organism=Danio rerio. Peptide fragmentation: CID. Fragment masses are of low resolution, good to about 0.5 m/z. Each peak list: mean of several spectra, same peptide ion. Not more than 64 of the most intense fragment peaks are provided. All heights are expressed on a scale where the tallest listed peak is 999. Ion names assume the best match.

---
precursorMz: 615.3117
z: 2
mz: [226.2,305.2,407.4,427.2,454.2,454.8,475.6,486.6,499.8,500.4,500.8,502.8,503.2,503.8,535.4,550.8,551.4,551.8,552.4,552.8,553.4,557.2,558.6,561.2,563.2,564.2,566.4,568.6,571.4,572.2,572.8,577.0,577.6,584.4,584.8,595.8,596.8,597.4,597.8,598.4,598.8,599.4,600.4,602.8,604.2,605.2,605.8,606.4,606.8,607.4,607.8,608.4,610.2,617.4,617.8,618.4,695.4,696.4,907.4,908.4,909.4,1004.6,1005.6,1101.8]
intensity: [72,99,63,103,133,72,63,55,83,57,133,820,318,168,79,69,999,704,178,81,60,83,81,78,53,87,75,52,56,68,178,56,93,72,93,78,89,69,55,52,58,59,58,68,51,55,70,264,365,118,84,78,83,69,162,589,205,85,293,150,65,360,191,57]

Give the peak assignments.
y4 566.4, y5 +E 695.4, y7 +PD 907.4, y7++ 454.2, y8 +P 1004.6, y8++ 502.8, y9++ +P 551.4, b2 +KP 226.2, b5 +PPD 535.4, b3-H2O 305.2, prec-H2O++ 606.4, y5 isotope 696.4, y7 isotope 908.4, y8 isotope 1005.6

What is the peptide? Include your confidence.
KPPPDEEYVR (confidence 98%)